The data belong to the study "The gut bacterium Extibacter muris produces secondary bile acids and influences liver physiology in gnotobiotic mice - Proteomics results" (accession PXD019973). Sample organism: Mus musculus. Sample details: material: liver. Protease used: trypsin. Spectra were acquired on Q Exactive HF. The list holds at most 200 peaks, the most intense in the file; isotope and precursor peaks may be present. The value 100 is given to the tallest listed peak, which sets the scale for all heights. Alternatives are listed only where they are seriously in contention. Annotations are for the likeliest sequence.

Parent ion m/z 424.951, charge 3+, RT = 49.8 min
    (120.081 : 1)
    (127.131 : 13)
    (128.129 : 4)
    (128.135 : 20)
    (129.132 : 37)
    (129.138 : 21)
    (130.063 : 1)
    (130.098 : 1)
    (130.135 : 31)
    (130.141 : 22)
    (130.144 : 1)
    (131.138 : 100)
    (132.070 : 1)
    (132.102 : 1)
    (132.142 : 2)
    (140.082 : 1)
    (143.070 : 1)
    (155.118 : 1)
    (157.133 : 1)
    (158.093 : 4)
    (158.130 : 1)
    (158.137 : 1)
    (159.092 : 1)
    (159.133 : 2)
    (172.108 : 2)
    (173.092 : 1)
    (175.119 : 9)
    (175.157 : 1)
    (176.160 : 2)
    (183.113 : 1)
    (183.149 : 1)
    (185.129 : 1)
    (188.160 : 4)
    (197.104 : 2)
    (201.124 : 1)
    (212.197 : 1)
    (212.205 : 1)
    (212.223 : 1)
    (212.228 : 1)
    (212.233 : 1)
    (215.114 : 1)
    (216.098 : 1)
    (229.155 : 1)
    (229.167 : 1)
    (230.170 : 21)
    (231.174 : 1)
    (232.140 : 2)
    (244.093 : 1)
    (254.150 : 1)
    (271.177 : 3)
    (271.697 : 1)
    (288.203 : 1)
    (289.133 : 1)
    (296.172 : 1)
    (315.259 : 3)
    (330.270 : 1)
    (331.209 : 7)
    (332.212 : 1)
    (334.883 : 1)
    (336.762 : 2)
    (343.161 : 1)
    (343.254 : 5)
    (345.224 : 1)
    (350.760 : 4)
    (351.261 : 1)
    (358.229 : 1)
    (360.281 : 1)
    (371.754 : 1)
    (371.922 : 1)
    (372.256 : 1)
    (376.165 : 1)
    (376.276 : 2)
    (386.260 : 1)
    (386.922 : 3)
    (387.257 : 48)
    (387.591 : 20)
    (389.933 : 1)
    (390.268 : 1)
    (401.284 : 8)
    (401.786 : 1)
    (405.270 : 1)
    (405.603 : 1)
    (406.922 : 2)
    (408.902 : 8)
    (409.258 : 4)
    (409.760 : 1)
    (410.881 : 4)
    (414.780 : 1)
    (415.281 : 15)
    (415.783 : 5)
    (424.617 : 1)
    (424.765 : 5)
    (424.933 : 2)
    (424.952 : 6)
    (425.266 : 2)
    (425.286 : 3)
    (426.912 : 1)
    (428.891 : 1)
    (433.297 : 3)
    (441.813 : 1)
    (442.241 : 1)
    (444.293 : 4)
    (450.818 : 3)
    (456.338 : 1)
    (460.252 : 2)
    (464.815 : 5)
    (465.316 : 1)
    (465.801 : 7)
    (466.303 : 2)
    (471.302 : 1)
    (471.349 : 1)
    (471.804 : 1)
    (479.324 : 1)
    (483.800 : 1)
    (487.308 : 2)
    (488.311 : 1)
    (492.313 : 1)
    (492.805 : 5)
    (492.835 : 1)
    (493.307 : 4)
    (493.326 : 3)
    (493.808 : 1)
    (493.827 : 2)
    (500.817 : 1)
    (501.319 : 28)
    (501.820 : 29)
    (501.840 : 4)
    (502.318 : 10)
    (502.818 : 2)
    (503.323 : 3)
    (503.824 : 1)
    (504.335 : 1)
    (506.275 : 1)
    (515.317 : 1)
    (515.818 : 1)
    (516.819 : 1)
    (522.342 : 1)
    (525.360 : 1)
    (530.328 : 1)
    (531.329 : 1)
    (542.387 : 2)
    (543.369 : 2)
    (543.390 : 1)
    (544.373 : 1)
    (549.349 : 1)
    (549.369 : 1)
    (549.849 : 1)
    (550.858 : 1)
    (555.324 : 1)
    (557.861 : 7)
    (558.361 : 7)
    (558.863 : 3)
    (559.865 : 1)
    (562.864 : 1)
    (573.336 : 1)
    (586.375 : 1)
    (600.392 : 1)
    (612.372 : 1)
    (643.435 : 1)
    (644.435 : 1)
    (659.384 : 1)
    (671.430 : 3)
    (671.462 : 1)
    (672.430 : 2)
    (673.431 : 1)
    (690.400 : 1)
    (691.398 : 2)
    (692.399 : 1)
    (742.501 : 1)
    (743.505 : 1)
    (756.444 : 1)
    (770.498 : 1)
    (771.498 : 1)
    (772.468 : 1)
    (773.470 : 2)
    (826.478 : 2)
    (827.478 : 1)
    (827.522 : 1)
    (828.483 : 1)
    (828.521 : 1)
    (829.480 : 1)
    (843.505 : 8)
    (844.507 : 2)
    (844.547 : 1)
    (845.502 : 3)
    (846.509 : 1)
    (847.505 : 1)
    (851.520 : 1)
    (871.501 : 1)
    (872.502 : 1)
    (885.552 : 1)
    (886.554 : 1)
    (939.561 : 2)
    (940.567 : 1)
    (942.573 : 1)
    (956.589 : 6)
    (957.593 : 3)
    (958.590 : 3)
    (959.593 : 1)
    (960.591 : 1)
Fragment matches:
| m/z | ion |
|---|---|
| 132.102 | y1 |
| 288.203 | y2 |
| 345.224 | y3 |
| 444.293 | y4 |
| 573.336 | y5 |
| 465.801 | y6(2+) |
| 343.254 | b1 |
| 350.760 | b2(2+) |
| 415.281 | b3(2+) |
| 464.815 | b4(2+) |
| 493.326 | b5(2+) |
| 271.177 | y2-NH3 |
| 555.324 | y5-H2O |
| 562.864 | b6-NH3(2+) |
| 315.259 | a1 |
| 424.952 | precursor(3+) |
| 230.170 | tag ion |
| 127.131 | tag reporter |
| 128.129 | tag reporter |
| 128.135 | tag reporter |
| 129.132 | tag reporter |
| 129.138 | tag reporter |
| 130.135 | tag reporter |
| 130.141 | tag reporter |
| 130.144 | tag reporter |
| 131.138 | tag reporter |
| 132.142 | tag reporter 13C |
| 231.174 | tag ion 13C |
| 351.261 | b2(2+) 13C |
| 415.783 | b3(2+) 13C |
| 425.286 | precursor(3+) 13C |
| 465.316 | b4(2+) 13C |
| 466.303 | y6(2+) 13C |
| 493.827 | b5(2+) 13C |
What it could be: {"[TMT6plex]-LK[TMT6plex]EVGRI": "90%"}
Formula: C52[13C]8H107N13[15N]2O14; Theoretical neutral mass: 1271.8331 Da; Explained intensity: 47%; Source protein: Electron transfer flavoprotein subunit beta (Etfb, Q9DCW4); Residues: 249-255; Residues the ladder does not order: none